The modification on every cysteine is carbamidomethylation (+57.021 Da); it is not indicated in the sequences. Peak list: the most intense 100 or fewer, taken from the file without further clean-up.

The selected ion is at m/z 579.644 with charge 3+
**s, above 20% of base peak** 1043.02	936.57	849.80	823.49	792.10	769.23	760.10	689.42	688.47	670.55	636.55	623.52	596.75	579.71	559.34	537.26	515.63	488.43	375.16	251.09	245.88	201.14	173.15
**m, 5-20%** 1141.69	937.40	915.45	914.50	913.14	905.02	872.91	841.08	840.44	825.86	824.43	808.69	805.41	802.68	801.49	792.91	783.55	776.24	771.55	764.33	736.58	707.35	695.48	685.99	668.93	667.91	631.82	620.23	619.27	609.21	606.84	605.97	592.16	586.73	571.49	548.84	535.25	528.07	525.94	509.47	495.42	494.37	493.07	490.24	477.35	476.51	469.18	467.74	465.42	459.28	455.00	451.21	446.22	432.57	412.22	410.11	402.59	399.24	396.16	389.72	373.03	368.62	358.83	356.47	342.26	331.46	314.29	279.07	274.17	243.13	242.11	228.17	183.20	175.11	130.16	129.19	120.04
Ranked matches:
1) SIEEHVQIIEALEAR - 0.99
PTMs: none
Explained intensity: 40%
Measured neutral mass: 1735.910 Da
Labelled peaks:
  173.15 a2
  175.11 y1
  183.20 b2-H2O
  201.14 b2
  375.16 y3
  412.22 b7(2+)
  459.28 b4
  469.18 b8(2+)
  488.43 y4
  559.34 y5
  571.49 y10(2+)
  688.47 y6
  689.42 y6 M+1
  695.48 b6
  769.23 y13(2+)
  801.49 y7
  802.68 y7 M+1
  823.49 b7
  824.43 b7 M+1
  825.86 y14(2+)
  914.50 y8
  915.45 y8 M+1
  936.57 b8
  937.40 b8 M+1
  1141.69 y10

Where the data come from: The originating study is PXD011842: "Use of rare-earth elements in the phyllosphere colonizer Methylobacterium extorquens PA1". Sampled organism(s): Methylorubrum extorquens PA1. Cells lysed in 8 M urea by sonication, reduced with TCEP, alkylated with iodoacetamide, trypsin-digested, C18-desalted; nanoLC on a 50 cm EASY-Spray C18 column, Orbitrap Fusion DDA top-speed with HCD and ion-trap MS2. Sample conditions: strain: PA1; material: bacterial cells. Digest: trypsin. Instrument: Orbitrap Fusion; fragmentation: HCD. Expect fragment mass errors of up to 0.5 m/z.